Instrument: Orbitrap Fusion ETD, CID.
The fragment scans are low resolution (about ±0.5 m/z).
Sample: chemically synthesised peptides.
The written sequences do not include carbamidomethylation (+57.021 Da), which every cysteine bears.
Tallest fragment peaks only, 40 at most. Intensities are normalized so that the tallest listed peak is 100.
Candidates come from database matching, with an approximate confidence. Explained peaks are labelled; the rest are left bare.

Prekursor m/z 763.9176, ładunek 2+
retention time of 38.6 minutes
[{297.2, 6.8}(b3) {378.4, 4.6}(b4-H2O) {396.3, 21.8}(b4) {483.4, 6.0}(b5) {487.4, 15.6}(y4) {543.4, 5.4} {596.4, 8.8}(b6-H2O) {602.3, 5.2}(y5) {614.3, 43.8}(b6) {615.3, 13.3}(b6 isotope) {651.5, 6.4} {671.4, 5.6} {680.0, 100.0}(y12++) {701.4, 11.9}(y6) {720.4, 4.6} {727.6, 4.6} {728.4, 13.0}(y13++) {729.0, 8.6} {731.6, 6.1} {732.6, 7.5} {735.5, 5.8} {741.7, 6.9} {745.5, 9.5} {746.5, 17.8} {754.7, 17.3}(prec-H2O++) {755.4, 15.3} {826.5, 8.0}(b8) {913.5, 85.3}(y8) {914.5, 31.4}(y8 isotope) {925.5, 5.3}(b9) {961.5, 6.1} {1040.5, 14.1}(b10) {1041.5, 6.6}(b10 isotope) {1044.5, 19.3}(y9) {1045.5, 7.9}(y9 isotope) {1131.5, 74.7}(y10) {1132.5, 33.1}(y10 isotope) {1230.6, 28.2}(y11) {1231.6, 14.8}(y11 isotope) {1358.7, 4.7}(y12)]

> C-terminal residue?
K, lysine.

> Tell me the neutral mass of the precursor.
1525.821 Da; that is (m/z − 1.00728) times 2.

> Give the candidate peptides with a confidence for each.
APKVSMPDVDLNLK
Conf.: secure, 99%